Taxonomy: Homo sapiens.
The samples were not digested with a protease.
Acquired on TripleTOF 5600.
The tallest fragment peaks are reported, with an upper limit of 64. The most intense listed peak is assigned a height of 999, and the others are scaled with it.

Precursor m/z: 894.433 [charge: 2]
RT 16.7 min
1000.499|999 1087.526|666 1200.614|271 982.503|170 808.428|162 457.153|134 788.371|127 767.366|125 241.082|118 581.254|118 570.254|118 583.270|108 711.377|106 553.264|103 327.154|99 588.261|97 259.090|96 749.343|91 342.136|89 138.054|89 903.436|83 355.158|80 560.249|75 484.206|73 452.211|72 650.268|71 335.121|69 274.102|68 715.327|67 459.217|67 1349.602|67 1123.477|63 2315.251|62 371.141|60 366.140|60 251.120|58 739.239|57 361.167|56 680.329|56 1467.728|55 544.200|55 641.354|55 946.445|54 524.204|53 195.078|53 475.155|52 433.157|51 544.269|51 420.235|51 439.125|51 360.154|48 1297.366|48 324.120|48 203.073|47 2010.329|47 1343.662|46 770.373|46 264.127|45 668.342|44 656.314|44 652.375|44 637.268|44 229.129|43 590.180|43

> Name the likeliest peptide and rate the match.
EETDLISPPQEEVKSS
Est. probability: 0.99

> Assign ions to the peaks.
- 241.082: b2-H2O
- 259.090: b2
- 342.136: b3-H2O
- 355.158: internal-PQE
- 360.154: b3
- 420.235: y4
- 452.211: y8 2+
- 457.153: b4-H2O
- 459.217: internal-ETDL
- 475.155: b4
- 484.206: internal-PQEE
- 544.269: y10 2+
- 570.254: b5-H2O
- 581.254: internal-PPQEE
- 583.270: internal-PQEEV
- 588.261: b5
- 680.329: internal-PPQEEV
- 711.377: internal-PQEEVK
- 770.373: b7-H2O
- 788.371: b7
- 903.436: y8
- 982.503: b9
- 1000.499: y9
- 1087.526: y10
- 1200.614: y11
- 1467.728: b13

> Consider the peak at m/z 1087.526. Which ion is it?
The signal at m/z 1087.526 corresponds to y10, namely the last 10 residues (SPPQEEVKSS), charge 1+.

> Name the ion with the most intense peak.
m/z 1000.499 is y9: the last 9 residues (PPQEEVKSS), charge 1+.

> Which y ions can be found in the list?
y4, y8, y9, y10 and y11.

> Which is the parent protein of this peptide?
Trans-Golgi network integral membrane protein 2 (TGOLN2, O43493), residues 300 to 315.